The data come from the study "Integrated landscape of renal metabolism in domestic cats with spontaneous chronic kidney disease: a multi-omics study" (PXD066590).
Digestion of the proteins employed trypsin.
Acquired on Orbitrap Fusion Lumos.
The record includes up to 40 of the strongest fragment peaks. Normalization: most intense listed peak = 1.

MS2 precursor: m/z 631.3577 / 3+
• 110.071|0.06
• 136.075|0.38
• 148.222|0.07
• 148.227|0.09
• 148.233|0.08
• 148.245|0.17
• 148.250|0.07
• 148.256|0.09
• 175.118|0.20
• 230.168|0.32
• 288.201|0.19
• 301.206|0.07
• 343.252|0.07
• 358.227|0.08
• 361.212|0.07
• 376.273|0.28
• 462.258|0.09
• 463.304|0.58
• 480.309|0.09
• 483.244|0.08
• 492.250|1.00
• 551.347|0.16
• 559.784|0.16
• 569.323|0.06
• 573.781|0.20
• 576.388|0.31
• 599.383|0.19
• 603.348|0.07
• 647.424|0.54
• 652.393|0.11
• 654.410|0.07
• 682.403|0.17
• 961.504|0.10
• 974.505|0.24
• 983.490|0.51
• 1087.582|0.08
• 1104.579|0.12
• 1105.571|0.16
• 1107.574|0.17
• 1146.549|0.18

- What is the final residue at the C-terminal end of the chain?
  Lysine (K)

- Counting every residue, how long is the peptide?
  Residues: 13.

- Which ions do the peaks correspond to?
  {"y1 +K[+229.1629]": 376.273, "y2 +S": 463.304, "y3 +L": 576.388, "y4 +A": 647.424, "b2 +[+229.1629]-HL": 480.309, "b3 +A": 551.347, "b4 +T": 652.393, "b7 +SED": 983.490, "b7++": 492.250, "b8 +Y": 1146.549, "b8++": 573.781, "b5-H2O++": 361.212, "b7-H2O++": 483.244, "Imm-H": 110.071, "Imm-Y": 136.075, "intact tag": 230.168}

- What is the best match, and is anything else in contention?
  [+229.1629]-HLATSEDYVALSK[+229.1629]
ID confidence: 99%

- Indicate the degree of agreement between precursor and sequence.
  The calculated value is m/z 631.3558, and the resulting error is +3.0 ppm.

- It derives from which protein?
  Hexose-6-phosphate dehydrogenase/glucose 1-dehydrogenase (H6PD, A0ABI8AH70), residues 278 to 290.

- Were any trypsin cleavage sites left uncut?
  No.

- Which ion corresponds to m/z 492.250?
  m/z 492.250 is labelled b7++, which refers to the first 7 residues (HLATSED), charge 2+.